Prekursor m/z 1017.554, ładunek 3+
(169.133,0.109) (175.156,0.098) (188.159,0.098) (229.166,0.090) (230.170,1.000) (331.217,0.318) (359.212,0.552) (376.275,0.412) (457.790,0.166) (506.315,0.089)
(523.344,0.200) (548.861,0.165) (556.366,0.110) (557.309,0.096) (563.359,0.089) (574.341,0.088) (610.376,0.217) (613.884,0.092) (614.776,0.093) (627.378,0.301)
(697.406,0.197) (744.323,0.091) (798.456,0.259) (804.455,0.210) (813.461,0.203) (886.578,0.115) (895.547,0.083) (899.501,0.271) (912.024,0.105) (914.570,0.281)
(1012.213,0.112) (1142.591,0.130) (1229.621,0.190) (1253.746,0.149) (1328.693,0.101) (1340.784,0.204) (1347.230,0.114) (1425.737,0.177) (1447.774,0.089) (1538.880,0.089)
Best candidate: (tmt)-EPTK(tmt)PLESPTSPVSNETTSSFK(tmt)
Conf.: 99%
Modifications: a TMT 6/10/11-plex tag on the N-terminus, a TMT 6/10/11-plex tag on K4 and a TMT 6/10/11-plex tag on K22 | Theoretical neutral mass: 3049.6428 Da | Share of listed intensity explained: 81% | Backbone bonds with an ion: 17 of 21 | From protein: A-kinase anchor protein 12 (Akap12, Q9WTQ5) | Precursor neutral mass: 3049.640 Da
Peak annotations:
m/z 376.275: y1
m/z 523.344: y2
m/z 610.376: y3
m/z 697.406: y4
m/z 798.456: y5
m/z 899.501: y6
m/z 1142.591: y8
m/z 1229.621: y9
m/z 1328.693: y10
m/z 1425.737: y11
m/z 359.212: b1
m/z 557.309: b3
m/z 914.570: b4
m/z 457.790: b4++
m/z 506.315: b5++
m/z 1253.746: b7
m/z 627.378: b7++
m/z 1340.784: b8
m/z 1538.880: b10
m/z 813.461: b11++
m/z 804.455: b11-H2O++
m/z 331.217: a1
m/z 886.578: a4
m/z 556.366: internal-PTK(tmt)
m/z 895.547: internal-PTK(tmt)PLE
m/z 230.170: whole tag

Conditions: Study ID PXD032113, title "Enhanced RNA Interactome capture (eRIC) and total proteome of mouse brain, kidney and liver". This sample is of Mus musculus origin. Recorded for this sample: strain: C57BL/6J; genotype: wild type. The proteins had been digested by trypsin. The data come from Orbitrap Fusion Lumos.